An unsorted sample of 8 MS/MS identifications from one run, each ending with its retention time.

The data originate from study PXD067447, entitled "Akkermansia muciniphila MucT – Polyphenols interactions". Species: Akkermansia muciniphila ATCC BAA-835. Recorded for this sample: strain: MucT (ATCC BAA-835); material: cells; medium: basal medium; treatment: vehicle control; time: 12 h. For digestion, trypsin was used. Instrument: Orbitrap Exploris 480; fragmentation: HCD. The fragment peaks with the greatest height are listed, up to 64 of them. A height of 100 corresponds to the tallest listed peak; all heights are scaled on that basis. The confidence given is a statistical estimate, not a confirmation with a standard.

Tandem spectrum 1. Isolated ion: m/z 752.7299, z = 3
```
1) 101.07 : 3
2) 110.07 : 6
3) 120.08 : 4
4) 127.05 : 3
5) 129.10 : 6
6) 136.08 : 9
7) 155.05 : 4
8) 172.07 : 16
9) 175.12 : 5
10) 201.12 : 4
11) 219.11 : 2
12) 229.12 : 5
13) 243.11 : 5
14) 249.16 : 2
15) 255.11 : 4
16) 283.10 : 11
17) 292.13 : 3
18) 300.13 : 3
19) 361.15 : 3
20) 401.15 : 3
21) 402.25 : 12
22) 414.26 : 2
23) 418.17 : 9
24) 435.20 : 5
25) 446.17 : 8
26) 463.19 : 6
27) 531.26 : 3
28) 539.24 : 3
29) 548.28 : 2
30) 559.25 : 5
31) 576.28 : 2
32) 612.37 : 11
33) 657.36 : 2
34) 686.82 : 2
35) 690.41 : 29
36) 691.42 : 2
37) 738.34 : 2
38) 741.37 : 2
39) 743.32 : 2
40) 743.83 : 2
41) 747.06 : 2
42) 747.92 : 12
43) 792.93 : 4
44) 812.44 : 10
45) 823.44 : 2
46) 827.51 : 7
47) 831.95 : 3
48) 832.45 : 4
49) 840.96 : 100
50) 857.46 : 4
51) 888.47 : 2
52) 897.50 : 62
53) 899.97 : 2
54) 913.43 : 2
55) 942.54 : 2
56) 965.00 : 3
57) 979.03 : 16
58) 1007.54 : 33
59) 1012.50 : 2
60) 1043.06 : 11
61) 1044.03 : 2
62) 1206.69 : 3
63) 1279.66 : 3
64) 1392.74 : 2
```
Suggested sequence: GNAGYIGEDGVPRLNILDVQR (secure, 99%)
Peak labels:
y15++ 840.96
y16++ 897.50
y18++ 1007.54
y12++ 690.41
b2 172.07
y17++ 979.03
y3 402.25
y13++ 747.92
y10++ 612.37
b4-NH3 283.10
y19++ 1043.06
y14++ 812.44
Imm-Y 136.08
b5-NH3 446.17
b5 463.19
y1 175.12
int(LD) 229.12
b3 243.11
a5 435.20
b6-NH3 559.25
y15-H2O++ M+1 832.45
int(LD-CO) 201.12
b2-NH3 155.05
y10-NH3 1206.69
int(AGY) 292.13
Imm-Q 101.07
y15-H2O++ 831.95
precursor-NH3+++ 747.06
b6 576.28
a6 548.28
RT: 34.6 min

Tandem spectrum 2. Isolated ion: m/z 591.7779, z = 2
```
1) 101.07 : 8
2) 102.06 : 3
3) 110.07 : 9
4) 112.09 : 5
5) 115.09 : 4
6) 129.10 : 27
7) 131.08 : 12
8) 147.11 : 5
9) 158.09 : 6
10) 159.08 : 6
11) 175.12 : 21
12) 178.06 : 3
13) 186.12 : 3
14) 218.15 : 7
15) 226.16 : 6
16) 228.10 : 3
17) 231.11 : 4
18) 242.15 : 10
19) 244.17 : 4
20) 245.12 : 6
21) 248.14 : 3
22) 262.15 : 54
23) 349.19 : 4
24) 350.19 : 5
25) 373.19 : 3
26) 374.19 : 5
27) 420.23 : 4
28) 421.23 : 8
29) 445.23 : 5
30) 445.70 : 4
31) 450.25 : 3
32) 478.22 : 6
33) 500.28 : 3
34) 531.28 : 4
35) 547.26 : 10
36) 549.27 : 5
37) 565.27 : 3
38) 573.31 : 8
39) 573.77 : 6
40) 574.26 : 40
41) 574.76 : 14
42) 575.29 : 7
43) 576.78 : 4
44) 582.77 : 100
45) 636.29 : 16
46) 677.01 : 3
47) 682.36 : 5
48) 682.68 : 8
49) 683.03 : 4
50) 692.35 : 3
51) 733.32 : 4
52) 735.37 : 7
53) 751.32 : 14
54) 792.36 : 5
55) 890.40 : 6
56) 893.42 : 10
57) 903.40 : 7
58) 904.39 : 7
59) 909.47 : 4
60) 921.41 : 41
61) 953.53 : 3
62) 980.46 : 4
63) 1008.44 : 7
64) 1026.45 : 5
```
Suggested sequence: QFRDSASESR (secure, 99%)
Peak labels:
precursor-H2O++ 582.77
y2 262.15
b8 921.41
y1 175.12
y6 636.29
y7 751.32
int(SA-CO) 131.08
a8 893.42
b4 547.26
a1 101.07
b9 1008.44
b8-NH3 904.39
b8-H2O 903.40
y2-NH3 245.12
int(SA) 159.08
y8-NH3 890.40
y1-NH3 158.09
y4 478.22
b7 792.36
y5 549.27
Imm-R-NH3 112.09
y8-NH3++ 445.70
y7-H2O 733.32
Imm-E 102.06
a2 248.14
RT: 7.7 min

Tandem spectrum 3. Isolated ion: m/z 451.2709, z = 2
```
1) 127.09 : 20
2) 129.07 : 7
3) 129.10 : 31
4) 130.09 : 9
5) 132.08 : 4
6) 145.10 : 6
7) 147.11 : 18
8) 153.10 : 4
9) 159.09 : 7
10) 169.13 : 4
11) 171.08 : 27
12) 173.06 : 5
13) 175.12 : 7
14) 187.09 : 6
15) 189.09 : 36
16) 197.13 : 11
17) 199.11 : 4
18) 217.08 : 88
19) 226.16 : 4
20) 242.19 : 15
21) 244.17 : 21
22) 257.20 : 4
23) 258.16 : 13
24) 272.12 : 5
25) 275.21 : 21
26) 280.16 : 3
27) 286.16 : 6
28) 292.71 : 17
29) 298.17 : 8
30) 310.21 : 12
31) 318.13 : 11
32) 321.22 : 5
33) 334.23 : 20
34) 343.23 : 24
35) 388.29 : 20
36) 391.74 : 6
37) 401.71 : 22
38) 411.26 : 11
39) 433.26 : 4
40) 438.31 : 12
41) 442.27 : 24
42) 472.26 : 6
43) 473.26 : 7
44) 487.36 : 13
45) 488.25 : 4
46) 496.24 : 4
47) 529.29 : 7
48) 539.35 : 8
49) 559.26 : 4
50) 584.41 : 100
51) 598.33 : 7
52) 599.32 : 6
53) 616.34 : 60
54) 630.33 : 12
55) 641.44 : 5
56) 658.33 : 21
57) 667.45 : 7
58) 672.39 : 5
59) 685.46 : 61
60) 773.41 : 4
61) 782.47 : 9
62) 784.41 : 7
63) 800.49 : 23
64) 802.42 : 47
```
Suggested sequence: TDTPVLKK (secure, 99%)
Peak labels:
y5 584.41
b2 217.08
y6 685.46
a2 189.09
y1-H2O 129.10
precursor-H2O++ 442.27
y6++ 343.23
y7 800.49
y2 275.21
y6-H2O++ 334.23
y3 388.29
y1 147.11
y5++ 292.71
int(LK) 242.19
y4 487.36
int(PVLK) 438.31
int(PVL) 310.21
int(PV) 197.13
b3 318.13
int(TPVL) 411.26
y1-NH3 130.09
y7-H2O 782.47
int(TPV) 298.17
y6-H2O 667.45
y7-H2O++ 391.74
y2-H2O 257.20
int(TP) 199.11
int(PV-CO) 169.13
b5-H2O 496.24
int(TPV-H2O) 280.16
RT: 8.8 min

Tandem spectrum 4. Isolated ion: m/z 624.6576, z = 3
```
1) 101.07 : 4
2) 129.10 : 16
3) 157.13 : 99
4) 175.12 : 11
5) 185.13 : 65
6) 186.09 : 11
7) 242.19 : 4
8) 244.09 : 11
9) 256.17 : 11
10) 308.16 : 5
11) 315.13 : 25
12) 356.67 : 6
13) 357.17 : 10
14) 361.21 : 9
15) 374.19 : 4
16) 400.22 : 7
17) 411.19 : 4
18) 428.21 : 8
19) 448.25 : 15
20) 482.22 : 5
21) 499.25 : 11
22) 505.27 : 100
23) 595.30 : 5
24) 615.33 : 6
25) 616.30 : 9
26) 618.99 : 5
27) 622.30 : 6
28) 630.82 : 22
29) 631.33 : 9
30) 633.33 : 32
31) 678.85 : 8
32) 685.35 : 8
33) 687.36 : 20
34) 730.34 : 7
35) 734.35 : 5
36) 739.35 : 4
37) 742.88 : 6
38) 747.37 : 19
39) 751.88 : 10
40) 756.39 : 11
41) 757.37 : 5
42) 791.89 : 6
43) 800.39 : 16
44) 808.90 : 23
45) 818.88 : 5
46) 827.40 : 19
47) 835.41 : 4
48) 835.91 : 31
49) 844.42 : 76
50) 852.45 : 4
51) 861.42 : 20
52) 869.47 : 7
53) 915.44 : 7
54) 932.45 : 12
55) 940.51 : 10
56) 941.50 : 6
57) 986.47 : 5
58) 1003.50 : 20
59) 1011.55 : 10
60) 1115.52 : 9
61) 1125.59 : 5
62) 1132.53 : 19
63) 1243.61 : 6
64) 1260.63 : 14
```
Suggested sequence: ALANEIKEAANNQGSSVR (secure, 99%)
Peak labels:
y5 505.27
a2 157.13
y16++ 844.42
b2 185.13
y6 633.33
y16-NH3++ 835.91
int(ANE) 315.13
y15++ 808.90
y12++ 630.82
y13++ 687.36
y8 861.42
y10 1003.50
y7 747.37
y11 1132.53
y15-NH3++ 800.39
y4 448.25
y12 1260.63
y9 932.45
b5 499.25
int(AN) 186.09
y1 175.12
int(NE) 244.09
b3 256.17
b10 1011.55
b9 940.51
y14++ 751.88
int(NEI) 357.17
y3 361.21
y6-NH3 616.30
int(LANE) 428.21
y13-NH3++ 678.85
int(KEAA) 400.22
y9-NH3 915.44
y7-NH3 730.34
b8 869.47
y14-H2O++ 742.88
y12-NH3++ 622.30
y12-NH3 1243.61
b5-NH3 482.22
y10-NH3 986.47
y6-H2O++ 308.16
b6-NH3 595.30
b11 1125.59
b8-NH3 852.45
y16-H2O++ 835.41
Imm-Q 101.07
y7++ 374.19
int(IK) 242.19
RT: 20.6 min

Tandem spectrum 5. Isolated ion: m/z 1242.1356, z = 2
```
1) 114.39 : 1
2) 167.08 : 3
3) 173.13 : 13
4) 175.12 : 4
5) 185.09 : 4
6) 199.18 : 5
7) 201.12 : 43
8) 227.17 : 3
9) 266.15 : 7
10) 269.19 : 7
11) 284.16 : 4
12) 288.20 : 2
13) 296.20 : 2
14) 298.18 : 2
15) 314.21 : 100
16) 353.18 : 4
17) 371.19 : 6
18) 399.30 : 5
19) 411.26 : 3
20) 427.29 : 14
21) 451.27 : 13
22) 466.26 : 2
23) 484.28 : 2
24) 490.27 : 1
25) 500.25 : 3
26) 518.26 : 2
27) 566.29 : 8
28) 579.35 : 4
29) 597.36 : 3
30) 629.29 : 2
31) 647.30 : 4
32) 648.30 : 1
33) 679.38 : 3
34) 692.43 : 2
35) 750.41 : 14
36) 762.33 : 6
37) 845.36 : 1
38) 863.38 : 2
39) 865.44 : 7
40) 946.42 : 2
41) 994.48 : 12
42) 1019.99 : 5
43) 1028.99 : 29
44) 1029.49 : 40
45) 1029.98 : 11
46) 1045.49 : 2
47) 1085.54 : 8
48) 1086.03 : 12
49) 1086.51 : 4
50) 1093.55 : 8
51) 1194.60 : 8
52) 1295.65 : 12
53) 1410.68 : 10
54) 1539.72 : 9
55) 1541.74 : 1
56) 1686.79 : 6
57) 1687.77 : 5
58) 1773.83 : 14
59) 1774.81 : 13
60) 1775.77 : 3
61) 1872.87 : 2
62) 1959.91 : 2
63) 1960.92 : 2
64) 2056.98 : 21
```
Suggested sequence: SIIIPSVSFEDTTVEDAIDYLR (secure, 99%)
Peak labels:
b3 314.21
b2 201.12
y18++ M+1 1029.49
y18++ 1028.99
y18 2056.98
y15 1773.83
b4 427.29
y6 750.41
y3 451.27
a2 173.13
y8 994.48
y11 1295.65
y12 1410.68
y13 1539.72
y10 1194.60
y4 566.29
y9 1093.55
int(PSV-H2O) 266.15
y7 865.44
y14 1686.79
int(PSVS) 371.19
y18-H2O++ 1019.99
a4 399.30
int(II-CO) 199.18
int(PSV) 284.16
int(PS) 185.09
y1 175.12
int(PSVSFE) 647.30
y5 679.38
int(PS-H2O) 167.08
int(IIPS) 411.26
int(II) 227.17
b7-H2O 692.43
b3-H2O 296.20
y17 M+1 1960.92
int(IPS) 298.18
y2 288.20
int(PSVSF) 518.26
y16 1872.87
y17 1959.91
RT: 54.3 min

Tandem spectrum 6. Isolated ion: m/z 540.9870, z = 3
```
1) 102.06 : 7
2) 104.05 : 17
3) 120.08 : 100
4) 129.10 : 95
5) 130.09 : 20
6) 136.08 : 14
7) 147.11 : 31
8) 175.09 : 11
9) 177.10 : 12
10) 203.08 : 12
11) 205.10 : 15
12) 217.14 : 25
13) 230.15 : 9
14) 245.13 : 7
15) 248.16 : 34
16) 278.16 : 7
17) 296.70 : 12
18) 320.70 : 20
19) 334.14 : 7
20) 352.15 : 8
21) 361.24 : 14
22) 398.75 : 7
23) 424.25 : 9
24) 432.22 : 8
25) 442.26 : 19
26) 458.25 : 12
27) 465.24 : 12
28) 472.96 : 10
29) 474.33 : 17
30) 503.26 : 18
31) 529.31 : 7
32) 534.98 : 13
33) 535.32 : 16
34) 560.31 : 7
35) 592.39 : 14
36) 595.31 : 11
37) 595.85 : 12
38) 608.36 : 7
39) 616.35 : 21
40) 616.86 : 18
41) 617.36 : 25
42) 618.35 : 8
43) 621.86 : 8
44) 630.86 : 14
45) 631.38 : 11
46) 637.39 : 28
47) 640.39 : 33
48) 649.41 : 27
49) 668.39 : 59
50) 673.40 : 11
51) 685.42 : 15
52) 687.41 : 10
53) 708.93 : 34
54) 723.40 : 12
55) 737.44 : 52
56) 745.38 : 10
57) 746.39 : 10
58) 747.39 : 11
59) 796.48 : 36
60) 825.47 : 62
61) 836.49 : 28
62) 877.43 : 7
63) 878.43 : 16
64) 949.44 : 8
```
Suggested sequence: FGPRPIKSTYLITK (secure, 99%)
Peak labels:
Imm-F 120.08
y1-H2O 129.10
y7 825.47
b6 668.39
y13++ 737.44
b7 796.48
y12++ 708.93
y2 248.16
a6 640.39
y1 147.11
y5 637.39
y1-NH3 130.09
b8++ 442.26
y4 474.33
precursor-NH3+++ 535.32
b2 205.10
int(PRPIK) 592.39
y3 361.24
b11++ 630.86
Imm-Y 136.08
precursor-H2O+++ 534.98
b4 458.25
int(STYL) 465.24
a2 177.10
b12++ 687.41
y12+++ 472.96
y2-H2O 230.15
b11-H2O++ 621.86
int(STY) 352.15
int(STY-H2O) 334.14
b5++ 278.16
b7++ 398.75
RT: 21.3 min

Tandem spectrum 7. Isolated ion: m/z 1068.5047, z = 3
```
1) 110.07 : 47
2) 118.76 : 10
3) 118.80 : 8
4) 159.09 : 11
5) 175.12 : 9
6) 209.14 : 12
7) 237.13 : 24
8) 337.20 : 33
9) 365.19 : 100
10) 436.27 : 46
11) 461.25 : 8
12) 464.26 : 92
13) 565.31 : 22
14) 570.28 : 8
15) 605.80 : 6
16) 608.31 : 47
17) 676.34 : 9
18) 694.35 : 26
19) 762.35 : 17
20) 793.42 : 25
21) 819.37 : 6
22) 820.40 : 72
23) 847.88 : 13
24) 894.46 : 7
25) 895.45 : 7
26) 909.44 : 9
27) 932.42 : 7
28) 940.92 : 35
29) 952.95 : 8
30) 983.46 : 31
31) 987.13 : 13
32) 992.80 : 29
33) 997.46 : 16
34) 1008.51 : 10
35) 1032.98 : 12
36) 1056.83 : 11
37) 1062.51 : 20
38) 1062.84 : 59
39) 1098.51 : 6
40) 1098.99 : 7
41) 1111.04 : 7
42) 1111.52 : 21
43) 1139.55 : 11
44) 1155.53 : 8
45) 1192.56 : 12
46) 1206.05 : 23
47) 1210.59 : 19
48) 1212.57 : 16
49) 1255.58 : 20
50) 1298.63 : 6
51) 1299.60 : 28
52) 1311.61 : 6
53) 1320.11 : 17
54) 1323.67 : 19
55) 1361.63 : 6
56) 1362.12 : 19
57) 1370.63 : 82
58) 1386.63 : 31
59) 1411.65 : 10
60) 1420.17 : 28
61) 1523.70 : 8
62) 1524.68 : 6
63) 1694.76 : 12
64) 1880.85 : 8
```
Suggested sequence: AGVHVTEVTNMAIWGNHSSTQYPDFTNAR (secure, 99%)
Peak labels:
b4 365.19
b5 464.26
y24++ 1370.63
y7 820.40
precursor-NH3+++ 1062.84
Imm-H 110.07
y5 608.31
a5 436.27
y16++ 940.92
a4 337.20
y8 983.46
y12 1386.63
y26+++ 992.80
y25++ 1420.17
y11 1299.60
b7 694.35
b8 793.42
int(VH) 237.13
y21++ 1206.05
b6 565.31
y9 1111.52
precursor-H2O+++ 1062.51
y22++ 1255.58
b12 1210.59
y24-NH3++ 1362.12
b13 1323.67
y23++ 1320.11
y13++ 762.35
y10 1212.57
y17++ 997.46
y15++ 847.88
int(VH-CO) 209.14
y15 1694.76
y18++ 1032.98
b22++ 1192.56
b11 1139.55
Imm-W 159.09
y25-NH3++ 1411.65
b10 1008.51
b17++ 909.44
b7-H2O 676.34
y1 175.12
y20++ 1155.53
b18++ 952.95
y4 461.25
b11++ 570.28
y13 1523.70
b9 894.46
y16-NH3++ 932.42
y19++ 1098.51
y24-H2O++ 1361.63
b12++ 605.80
y14++ 819.37
RT: 31.8 min

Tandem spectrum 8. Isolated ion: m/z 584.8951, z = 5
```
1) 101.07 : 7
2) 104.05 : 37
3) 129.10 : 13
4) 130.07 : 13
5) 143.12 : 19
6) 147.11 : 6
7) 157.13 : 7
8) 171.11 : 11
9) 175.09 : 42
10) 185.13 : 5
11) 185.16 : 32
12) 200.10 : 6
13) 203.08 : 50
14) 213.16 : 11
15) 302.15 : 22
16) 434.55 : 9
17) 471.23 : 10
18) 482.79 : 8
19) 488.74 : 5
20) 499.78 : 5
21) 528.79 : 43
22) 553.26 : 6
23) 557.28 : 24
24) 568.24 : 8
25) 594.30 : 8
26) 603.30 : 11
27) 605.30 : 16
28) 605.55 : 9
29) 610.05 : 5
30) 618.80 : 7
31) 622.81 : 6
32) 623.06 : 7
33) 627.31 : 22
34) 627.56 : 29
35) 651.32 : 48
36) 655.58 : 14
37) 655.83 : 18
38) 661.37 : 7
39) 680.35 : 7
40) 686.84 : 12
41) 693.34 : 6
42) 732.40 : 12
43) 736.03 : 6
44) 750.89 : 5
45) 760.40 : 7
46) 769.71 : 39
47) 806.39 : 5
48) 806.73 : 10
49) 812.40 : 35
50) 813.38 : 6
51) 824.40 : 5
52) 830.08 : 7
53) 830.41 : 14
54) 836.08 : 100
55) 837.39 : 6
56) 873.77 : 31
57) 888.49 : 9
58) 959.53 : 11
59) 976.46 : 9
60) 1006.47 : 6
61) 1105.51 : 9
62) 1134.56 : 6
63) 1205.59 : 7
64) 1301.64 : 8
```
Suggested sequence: MAVIAQTQERYEKAPVETDEQRAEK (secure, 99%)
Peak labels:
y21+++ 836.08
b2 203.08
y11++ 651.32
a2 175.09
y19+++ 769.71
Imm-M 104.05
y20+++ 812.40
int(VI-CO) 185.16
y22+++ 873.77
b3 302.15
int(AV-CO) 143.12
y2-NH3++ 130.07
y1-H2O 129.10
y12++ 686.84
int(VI) 213.16
int(AV) 171.11
b21+++ 806.73
y9 1105.51
y11+++ 434.55
y8 976.46
y11 1301.64
Imm-Q 101.07
y6 760.40
y18+++ 736.03
int(AQ) 200.10
y9++ 553.26
y1 147.11
y17+++ 693.34
y8++ 488.74
y13++ 750.89
RT: 17.8 min